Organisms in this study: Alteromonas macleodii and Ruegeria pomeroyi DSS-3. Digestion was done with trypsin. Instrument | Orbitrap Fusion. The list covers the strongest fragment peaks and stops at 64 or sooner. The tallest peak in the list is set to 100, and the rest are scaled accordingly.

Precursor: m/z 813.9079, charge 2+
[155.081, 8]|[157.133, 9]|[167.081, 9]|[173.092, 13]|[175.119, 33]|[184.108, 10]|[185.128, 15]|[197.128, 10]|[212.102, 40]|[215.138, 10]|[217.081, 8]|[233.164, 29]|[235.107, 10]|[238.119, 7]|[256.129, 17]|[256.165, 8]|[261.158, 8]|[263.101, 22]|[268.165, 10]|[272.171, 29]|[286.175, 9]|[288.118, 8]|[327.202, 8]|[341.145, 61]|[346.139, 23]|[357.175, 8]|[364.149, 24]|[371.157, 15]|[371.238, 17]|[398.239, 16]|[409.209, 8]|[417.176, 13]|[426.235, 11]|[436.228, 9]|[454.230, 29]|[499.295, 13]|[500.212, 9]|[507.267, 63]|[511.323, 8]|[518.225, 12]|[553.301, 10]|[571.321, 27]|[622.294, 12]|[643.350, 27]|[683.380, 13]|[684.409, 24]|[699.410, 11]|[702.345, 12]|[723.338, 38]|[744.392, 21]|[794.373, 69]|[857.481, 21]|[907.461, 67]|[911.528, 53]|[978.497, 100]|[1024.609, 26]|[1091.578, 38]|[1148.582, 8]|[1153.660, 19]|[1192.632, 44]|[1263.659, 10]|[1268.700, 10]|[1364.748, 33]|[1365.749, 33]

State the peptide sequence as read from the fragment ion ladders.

The precursor m/z of 813.9079 at charge 2+ translates to a neutral mass of 1625.801 Da.

The y ions, taken from the C-terminus, build up from water plus a proton (19.018):
y1 175.119: +156.101 = R
y3 436.228: +261.109 = a mass that would fit F + N
y4 507.267: +71.039 = A
y5 622.294: +115.027 = D
y6 723.338: +101.044 = T
y7 794.373: +71.035 = A
y8 907.461: +113.088 = L/I
y9 978.497: +71.036 = A
y10 1091.578: +113.081 = L/I
y11 1192.632: +101.054 = T
y12 1263.659: +71.027 = A
Step from the last y ion to MH+: 363.15 = a gap that this step does not resolve

Here is the b series, read from the N-terminus and starting from a proton (1.007):
b2 263.101: +262.094 = a mass that would fit D + F, or M + M
b3 364.149: +101.048 = T

Result: <gap 262.094>TATLALATDA<gap 261.109>R, incomplete where a mass is shown. Mass does not tell L from I, so L stands for either.

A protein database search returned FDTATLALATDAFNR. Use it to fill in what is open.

262.094 = FD (calculated 262.095)
261.109 = FN (calculated 261.111)
Whole peptide: calculated 1625.805 Da, measured 1625.801.

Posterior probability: 99%
Identified fragments:
ion	m/z
TA-H2O internal	155.081
LA-CO internal	157.133
TA internal	173.092
y1	175.119
LA internal	185.128
TL-H2O internal	197.128
TL internal	215.138
DT internal	217.081
a2	235.107
ALA internal	256.165
b2	263.101
ATL-H2O internal	268.165
ATL internal	286.175
DTA internal	288.118
b3-H2O	346.139
b3	364.149
b4-H2O	417.176
y3	436.228
y8^2	454.230
y4	507.267
b5-H2O	518.225
y5	622.294
b7-H2O	702.345
y6	723.338
y7	794.373
y8	907.461
y9	978.497
y10	1091.578
y11	1192.632
y12	1263.659
Likely also present: FIPNEIVQIAEVPR (2+, m/z 812.96): b2 261.158, y2 272.171, y3 371.238, y5 571.321, y8 911.528, y9 1024.609, y10 1153.660, y12 1364.748